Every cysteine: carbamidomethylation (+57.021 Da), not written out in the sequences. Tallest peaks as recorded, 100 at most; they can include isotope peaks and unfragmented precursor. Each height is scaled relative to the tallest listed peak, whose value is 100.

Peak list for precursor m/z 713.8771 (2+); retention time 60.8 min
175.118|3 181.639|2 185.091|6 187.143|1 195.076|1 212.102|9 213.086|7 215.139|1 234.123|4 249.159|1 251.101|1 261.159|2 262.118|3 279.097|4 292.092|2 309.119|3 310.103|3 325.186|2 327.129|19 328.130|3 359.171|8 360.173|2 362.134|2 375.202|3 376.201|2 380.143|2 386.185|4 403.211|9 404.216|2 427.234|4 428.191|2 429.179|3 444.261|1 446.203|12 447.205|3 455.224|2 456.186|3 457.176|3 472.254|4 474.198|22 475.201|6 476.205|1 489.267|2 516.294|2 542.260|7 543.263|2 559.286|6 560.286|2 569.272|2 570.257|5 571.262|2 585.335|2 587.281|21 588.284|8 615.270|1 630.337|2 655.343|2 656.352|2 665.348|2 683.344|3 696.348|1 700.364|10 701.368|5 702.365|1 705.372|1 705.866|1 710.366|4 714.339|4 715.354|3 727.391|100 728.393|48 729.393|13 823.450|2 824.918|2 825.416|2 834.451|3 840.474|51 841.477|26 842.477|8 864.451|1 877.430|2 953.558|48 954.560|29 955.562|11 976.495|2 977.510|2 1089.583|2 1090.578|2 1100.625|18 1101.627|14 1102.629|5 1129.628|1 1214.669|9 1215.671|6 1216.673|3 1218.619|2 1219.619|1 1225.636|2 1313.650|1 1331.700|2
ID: DPNFLLPNLPMR
ID confidence: 0.99
Calculated monoisotopic mass: 1425.7439 Da
Mass error: -2.9 ppm
Intensity explained: 88%
Bonds covered: 9 of 11
Protein match: Phosphatidylinositol 4,5-bisphosphate-binding protein SLM1 (SLM1, P40485)
Protein's organism: Saccharomyces cerevisiae
Measured neutral mass: 1425.740 Da
Order taken from the database: D1-P2, P10-M11
Assigned peaks: y(1) 175.12 | y(3) 403.21 | y(4) 516.29 | y(5) 630.34 | y(6) 727.39 | y(7) 840.47 | y(8) 953.56 | y(9) 1100.63 | y(10) 1214.67 | b(2) 213.09 | b(3) 327.13 | b(4) 474.20 | b(5) 587.28 | b(6) 700.36 | y(3)-NH3 386.19 | y(6)-NH3 710.37 | y(7)-NH3 823.45 | b(2)-H2O 195.08 | b(3)-H2O 309.12 | b(3)-NH3 310.10 | b(4)-H2O 456.19 | b(4)-NH3 457.18 | b(5)-H2O 569.27 | b(5)-NH3 570.26 | b(6)-NH3 683.34 | a(2) 185.09 | a(4) 446.20 | a(5) 559.29 | internal PN 212.10 | internal NF-CO 234.12 | internal FL 261.16 | internal NF 262.12 | internal LPN 325.19 | internal PNF 359.17 | internal NFL 375.20 | internal PNFL 472.25 | internal PNFLL 585.34 | b(3) M+1 328.13 | internal PNF M+1 360.17 | y(3) M+1 404.22 | a(4) M+1 447.21 | b(4) M+1 475.20 | b(4) M+2 476.21 | a(5) M+1 560.29 | b(5)-NH3 M+1 571.26 | b(5) M+1 588.28 | b(6) M+1 701.37 | b(6) M+2 702.37 | y(6) M+1 728.39 | y(6) M+2 729.39 | y(7) M+1 841.48 | y(7) M+2 842.48 | y(8) M+1 954.56 | y(8) M+2 955.56 | y(9) M+1 1101.63 | y(9) M+2 1102.63 | y(10) M+1 1215.67 | y(10) M+2 1216.67

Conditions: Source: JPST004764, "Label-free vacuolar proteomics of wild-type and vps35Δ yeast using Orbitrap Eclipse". Derived from Saccharomyces cerevisiae. The study asks which proteins, especially retromer cargoes, accumulate in the vacuole when the retromer subunit Vps35 is missing. Vacuoles were isolated from wild-type and vps35 deletion budding yeast grown to stationary phase and compared by label-free proteomics. Sample conditions: strain: BY4741; material: isolated vacuoles; genotype: vps35 deletion; time: stationary phase. Proteins were proteolysed with trypsin. The peptide ions were fragmented by HCD; the mass spectrometer was Orbitrap Eclipse.